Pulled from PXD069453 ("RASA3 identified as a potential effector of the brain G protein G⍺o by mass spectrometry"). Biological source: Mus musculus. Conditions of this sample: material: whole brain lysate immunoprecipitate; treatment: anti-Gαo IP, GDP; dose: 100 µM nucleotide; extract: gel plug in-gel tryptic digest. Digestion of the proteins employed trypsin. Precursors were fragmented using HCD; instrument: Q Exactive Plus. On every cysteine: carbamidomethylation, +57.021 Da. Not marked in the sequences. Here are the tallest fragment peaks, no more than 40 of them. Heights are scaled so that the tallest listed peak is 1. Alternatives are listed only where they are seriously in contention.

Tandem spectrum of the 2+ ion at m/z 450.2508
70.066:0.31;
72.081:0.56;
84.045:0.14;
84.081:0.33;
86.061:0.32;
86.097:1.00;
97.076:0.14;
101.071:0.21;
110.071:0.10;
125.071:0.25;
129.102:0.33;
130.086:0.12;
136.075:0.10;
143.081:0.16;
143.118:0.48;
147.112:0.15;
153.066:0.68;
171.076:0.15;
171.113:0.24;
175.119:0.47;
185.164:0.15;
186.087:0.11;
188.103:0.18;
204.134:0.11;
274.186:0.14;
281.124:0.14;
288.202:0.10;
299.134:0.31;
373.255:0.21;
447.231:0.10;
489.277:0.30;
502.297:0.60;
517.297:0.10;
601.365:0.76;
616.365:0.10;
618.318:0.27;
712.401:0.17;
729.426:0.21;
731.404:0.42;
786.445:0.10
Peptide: [+42.0106]-AGQVEVVR
Estimated confidence: highly likely
PTMs: acetylation on the N-terminus; Elemental formula: C38H66N12O13; Theoretical neutral mass: 898.4872 Da; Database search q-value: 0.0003; Protein: Ankyrin-2 (Ank2, Q8C8R3); Organism: Mus musculus; Neutral mass: 898.487 Da; Residues whose order the peaks leave open: none
Assigned peaks: imm. V = 72.081, imm. E-H2O = 84.045, a1 = 86.061, imm. Q = 101.071, a2 = 143.081, b2-H2O = 153.066, b2 = 171.076, y1 = 175.119, internal GQ = 186.087, y2 = 274.186, b3-H2O = 281.124, b3 = 299.134, y3 = 373.255, y4 = 502.297, y5 = 601.365, y6-NH3 = 712.401, y6 = 729.426, y7 = 786.445